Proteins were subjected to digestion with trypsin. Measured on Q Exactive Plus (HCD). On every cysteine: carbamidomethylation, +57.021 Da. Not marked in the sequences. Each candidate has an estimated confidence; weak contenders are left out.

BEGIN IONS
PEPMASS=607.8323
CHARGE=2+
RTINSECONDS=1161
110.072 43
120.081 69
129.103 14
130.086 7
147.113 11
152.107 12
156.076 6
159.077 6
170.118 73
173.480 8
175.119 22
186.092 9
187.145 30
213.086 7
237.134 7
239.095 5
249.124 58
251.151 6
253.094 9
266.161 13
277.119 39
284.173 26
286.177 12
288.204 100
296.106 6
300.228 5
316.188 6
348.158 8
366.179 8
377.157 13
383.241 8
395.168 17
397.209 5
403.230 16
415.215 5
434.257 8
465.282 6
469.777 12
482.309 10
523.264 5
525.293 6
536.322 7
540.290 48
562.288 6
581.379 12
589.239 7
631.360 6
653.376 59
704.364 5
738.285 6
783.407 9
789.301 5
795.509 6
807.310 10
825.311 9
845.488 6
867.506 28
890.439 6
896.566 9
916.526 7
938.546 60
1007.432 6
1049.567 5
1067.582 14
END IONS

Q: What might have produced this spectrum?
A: FEAK[+86.0368]IHDLR
Certainty: good, 90%

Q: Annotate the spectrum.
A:
m/z 175.119: y1
m/z 288.204: y2
m/z 403.230: y3
m/z 540.290: y4
m/z 653.376: y5
m/z 867.506: y6
m/z 434.257: y6^2
m/z 938.546: y7
m/z 469.777: y7^2
m/z 1067.582: y8
m/z 277.119: b2
m/z 348.158: b3
m/z 562.288: b4
m/z 523.264: y4-17
m/z 1049.567: y8-18
m/z 525.293: y8-18^2
m/z 249.124: a2
m/z 251.151: int(IH)
m/z 253.094: int(HD)
m/z 286.177: int(AK[+86.0368])
m/z 366.179: int(IHD)
m/z 465.282: int(K[+86.0368]IH)
m/z 536.322: int(AK[+86.0368]IH)
m/z 110.072: Imm-H
m/z 120.081: Imm-F